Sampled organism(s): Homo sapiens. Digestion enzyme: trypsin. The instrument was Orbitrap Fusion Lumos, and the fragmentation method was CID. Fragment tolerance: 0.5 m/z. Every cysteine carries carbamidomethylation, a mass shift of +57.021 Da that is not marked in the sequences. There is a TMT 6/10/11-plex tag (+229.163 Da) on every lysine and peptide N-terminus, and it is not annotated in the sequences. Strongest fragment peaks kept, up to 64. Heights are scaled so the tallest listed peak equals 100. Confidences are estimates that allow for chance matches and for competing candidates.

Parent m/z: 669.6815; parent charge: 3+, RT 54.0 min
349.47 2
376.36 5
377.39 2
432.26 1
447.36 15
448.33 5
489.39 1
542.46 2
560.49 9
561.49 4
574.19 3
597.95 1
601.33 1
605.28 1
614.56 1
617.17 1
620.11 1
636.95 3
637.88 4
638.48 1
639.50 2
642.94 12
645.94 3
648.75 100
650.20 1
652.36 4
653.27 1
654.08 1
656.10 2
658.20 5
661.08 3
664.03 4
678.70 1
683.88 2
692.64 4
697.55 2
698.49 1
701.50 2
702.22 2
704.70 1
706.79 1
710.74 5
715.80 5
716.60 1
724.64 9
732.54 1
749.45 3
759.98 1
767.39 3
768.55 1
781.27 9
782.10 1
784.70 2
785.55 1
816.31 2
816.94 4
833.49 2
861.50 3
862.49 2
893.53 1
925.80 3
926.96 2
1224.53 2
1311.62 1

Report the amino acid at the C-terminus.
That is lysine (K).

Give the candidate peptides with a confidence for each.
IEEMEM(ox)TNSHLAK
Probability correct: 0.98

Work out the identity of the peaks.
{"376.36": "y1", "377.39": "y1 M+1", "447.36": "y2", "448.33": "y2 M+1", "560.49": "y3", "561.49": "y3 M+1", "574.19": "y8^2", "664.03": "parent-H2O^3", "724.64": "b10^2", "781.27": "b11^2", "784.70": "y5", "785.55": "y5 M+1", "861.50": "b5", "862.49": "b5 M+1"}

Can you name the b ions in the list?
b5, b10 and b11.

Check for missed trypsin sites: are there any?
There are none.

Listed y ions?
y1, y2, y3, y5 and y8.

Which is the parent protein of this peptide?
Leucine-rich repeat flightless-interacting protein 2 (LRRFIP2, Q9Y608), residues 693 to 705.